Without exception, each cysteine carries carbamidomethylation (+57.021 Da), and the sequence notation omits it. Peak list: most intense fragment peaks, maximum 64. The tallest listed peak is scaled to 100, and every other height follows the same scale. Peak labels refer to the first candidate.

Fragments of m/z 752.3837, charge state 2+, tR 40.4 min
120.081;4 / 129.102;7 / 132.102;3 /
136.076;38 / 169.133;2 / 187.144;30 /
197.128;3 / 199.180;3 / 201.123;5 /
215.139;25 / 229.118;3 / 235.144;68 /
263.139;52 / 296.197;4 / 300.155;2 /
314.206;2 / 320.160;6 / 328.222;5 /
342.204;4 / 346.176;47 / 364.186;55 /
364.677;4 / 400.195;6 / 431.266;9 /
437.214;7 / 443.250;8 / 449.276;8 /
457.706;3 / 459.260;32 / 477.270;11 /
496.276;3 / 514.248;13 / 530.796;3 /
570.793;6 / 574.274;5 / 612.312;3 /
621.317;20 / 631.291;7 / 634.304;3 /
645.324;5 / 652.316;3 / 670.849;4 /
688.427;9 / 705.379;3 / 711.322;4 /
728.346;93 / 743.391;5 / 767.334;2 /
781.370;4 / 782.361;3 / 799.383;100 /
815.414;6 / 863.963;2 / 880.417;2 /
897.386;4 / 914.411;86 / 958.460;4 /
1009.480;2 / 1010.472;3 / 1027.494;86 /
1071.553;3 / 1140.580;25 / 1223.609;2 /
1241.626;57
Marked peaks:
- y3, 437.214
- y4, 574.274
- y5, 631.291
- y6, 728.346
- y6(2+), 364.677
- y7, 799.383
- y7(2+), 400.195
- y8, 914.411
- y8(2+), 457.706
- y9, 1027.494
- y9(2+), 514.248
- y10, 1140.580
- y10(2+), 570.793
- y11, 1241.626
- y11(2+), 621.317
- y12(2+), 670.849
- b2, 263.139
- b3, 364.186
- b4, 477.270
- b6, 705.379
- y6-NH3, 711.322
- y7-H2O, 781.370
- y7-NH3, 782.361
- y8-NH3, 897.386
- y9-H2O, 1009.480
- y9-NH3, 1010.472
- y11-H2O, 1223.609
- y11-H2O(2+), 612.312
- b3-H2O, 346.176
- b4-H2O, 459.260
- a2, 235.144
- a4, 449.276
- int. TI-CO, 187.144
- int. TI-H2O, 197.128
- int. VT, 201.123
- int. TI, 215.139
- int. ID, 229.118
- int. VTI-H2O, 296.197
- int. IDA, 300.155
- int. VTI, 314.206
- int. TII, 328.222
- int. IID, 342.204
- int. TIID, 443.250
- immonium F, 120.081
- immonium Y, 136.076
Call: YVTIIDAPGHRDF
Probability: 0.99
Next best: none
Modified residues: none | Chemical formula: C69H102N18O20 | Calculated monoisotopic mass: 1502.7518 Da | Intensity explained: 92% | Bonds covered: 10 of 12 | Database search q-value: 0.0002

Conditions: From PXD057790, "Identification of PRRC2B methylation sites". Taxon: Homo sapiens. Recorded for this sample: strain: HEK 293T; extract: chymotrypsin digest. The peptides result from digestion with chymotrypsin. Recorded with HCD fragmentation (instrument: Q Exactive).